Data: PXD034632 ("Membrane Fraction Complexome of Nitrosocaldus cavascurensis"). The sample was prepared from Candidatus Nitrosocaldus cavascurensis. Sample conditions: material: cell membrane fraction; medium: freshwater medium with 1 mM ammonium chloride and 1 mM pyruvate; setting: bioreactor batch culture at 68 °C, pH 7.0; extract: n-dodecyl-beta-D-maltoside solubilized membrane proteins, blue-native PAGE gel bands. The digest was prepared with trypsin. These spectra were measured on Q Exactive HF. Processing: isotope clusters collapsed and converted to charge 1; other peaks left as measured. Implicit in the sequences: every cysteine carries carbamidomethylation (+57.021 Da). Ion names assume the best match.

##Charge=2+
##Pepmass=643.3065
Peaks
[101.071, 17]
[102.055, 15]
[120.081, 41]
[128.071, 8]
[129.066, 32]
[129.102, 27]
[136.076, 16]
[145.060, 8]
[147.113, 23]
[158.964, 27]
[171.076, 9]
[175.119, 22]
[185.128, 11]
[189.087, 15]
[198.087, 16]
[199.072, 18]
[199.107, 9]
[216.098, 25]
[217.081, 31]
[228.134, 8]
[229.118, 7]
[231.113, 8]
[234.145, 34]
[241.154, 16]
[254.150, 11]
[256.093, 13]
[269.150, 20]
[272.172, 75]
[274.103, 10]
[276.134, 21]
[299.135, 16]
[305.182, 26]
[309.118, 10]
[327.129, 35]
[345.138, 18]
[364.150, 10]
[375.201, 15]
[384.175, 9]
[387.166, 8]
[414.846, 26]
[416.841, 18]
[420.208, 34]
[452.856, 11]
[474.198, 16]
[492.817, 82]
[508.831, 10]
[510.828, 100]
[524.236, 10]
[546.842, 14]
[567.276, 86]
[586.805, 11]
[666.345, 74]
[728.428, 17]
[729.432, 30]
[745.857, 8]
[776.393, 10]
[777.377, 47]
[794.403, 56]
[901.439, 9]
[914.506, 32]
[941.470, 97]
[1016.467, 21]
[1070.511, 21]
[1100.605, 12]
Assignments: y1 +K = 147.113, y2 +S = 234.145, y3 +A = 305.182, y4 +D = 420.208, y5 +F = 567.276, y6 +V = 666.345, y7 +Q = 794.403, y8 +F = 941.470, y9 +E = 1070.511, b2 +AG = 129.066, b3 +S = 216.098, b4 +E = 345.138, y1-H2O = 129.102, y7-H2O = 776.393, y7-NH3 = 777.377, b3-H2O = 198.087, b4-H2O = 327.129, b5-H2O = 474.198, a2 = 101.071, internal GS = 145.060, internal SE-CO = 189.087, internal SE-H2O = 199.072, internal SE = 217.081, internal QV = 228.134, internal GSE-H2O = 256.093, internal GSE = 274.103, internal FQ = 276.134, internal SEF = 364.150, internal FQV = 375.201, imm E = 102.055, imm F = 120.081
Top candidate: AGSEFQVFDASK (99%)
Precursor mass error: -0.1 ppm | Share of listed intensity explained: 56% | From protein: YNCE-like beta-propeller domain-containing protein (NCAV_0415, A0A2K5APS5) | Location: 423-434 | Species: Candidatus Nitrosocaldus | Measured neutral mass: 1284.598 Da